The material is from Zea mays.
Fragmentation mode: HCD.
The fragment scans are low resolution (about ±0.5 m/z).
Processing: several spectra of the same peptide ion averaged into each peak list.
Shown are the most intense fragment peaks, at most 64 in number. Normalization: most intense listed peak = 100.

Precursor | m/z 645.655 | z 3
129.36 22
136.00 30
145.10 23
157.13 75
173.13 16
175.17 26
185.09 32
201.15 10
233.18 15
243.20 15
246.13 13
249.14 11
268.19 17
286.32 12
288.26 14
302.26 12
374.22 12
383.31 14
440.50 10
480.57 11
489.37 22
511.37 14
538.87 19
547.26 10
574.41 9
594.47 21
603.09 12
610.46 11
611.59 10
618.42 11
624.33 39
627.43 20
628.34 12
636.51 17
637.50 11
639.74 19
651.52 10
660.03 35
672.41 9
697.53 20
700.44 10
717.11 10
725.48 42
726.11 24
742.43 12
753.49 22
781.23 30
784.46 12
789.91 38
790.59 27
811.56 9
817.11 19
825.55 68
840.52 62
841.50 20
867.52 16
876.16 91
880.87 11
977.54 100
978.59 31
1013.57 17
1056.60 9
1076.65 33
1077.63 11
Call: ALTAEMNQVHSELQHAR (very high)
Calculated mass: 1933.9428 Da
Bond coverage: 15 of 16
Residues whose order the peaks leave open: A1-L2
Fragment matches:
ion	m/z
y1	175.17
y2	246.13
y3	383.31
y4	511.37
y5	624.33
y6	753.49
y7	840.52
y8	977.54
y8^2	489.37
y9	1076.65
y9^2	538.87
y10^2	603.09
y11^2	660.03
y12^2	725.48
y13^2	789.91
y14^2	825.55
y15^2	876.16
b2	185.09
b3	286.32
b3-H2O	268.19
y1-H2O or a2	157.13
parent-H2O^3	639.74
y7 13C	841.50
y8 13C	978.59
y9 13C	1077.63